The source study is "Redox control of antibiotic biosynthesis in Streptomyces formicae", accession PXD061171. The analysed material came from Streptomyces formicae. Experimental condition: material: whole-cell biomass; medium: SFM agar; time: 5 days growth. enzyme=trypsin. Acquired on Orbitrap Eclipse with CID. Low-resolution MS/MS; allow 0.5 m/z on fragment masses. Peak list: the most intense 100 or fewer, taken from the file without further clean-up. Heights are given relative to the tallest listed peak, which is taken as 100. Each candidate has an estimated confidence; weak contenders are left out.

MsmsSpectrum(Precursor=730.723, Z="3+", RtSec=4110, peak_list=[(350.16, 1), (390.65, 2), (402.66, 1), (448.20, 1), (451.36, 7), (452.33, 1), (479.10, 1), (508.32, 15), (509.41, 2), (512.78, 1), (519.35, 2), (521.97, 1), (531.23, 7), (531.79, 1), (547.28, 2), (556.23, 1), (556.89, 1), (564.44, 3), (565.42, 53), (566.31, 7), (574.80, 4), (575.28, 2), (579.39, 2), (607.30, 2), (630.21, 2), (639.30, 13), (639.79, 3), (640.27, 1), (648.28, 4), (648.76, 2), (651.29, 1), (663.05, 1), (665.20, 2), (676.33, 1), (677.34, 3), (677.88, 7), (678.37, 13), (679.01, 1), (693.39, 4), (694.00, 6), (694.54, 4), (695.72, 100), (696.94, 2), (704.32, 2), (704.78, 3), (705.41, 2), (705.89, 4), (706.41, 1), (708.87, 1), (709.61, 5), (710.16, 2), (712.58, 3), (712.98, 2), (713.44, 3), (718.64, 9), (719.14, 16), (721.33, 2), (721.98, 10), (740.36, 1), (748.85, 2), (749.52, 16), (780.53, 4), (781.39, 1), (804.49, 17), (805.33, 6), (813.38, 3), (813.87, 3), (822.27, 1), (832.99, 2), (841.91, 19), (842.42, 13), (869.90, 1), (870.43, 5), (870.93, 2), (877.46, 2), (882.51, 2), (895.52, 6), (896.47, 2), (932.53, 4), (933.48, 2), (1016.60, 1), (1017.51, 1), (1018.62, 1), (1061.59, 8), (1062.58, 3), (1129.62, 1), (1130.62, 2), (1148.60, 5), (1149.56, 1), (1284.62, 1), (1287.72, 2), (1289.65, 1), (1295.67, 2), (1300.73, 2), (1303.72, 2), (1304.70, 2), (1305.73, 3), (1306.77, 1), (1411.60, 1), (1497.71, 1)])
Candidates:
* (+304.21)-TLEGVQESFN(+0.98)SQGGK(+304.21)	confident, 98%
Theoretical neutral mass: 2189.1461 Da; Explained intensity: 46%; Protein's organism: Streptomyces formicae; Order taken from the database: T1-G4
Marked peaks: 565.42 -> y3, 841.91 -> b13^2, 804.49 -> b5, 749.52 -> b11^2, 508.32 -> y2, 639.30 -> b9-H2O^2, 1061.59 -> b7, 531.23 -> b7^2, 566.31 -> y3 isotope, 451.36 -> y1, 694.00 -> y10^2, 805.33 -> b5 isotope, 895.52 -> y6, 1148.60 -> b8, 870.43 -> b14^2, 932.53 -> b6, 693.39 -> y4, 705.89 -> b10^2, 574.80 -> b8^2, 780.53 -> y5, 1062.58 -> b7 isotope, 813.38 -> b12^2, 933.48 -> b6 isotope, 1130.62 -> b8-H2O, 1295.67 -> b9, 832.99 -> b13-H2O^2, 877.46 -> y6-H2O, 705.41 -> b4, 896.47 -> y6 isotope, 509.41 -> y2 isotope, 781.39 -> y5 isotope, 1149.56 -> b8 isotope, 452.33 -> y1 isotope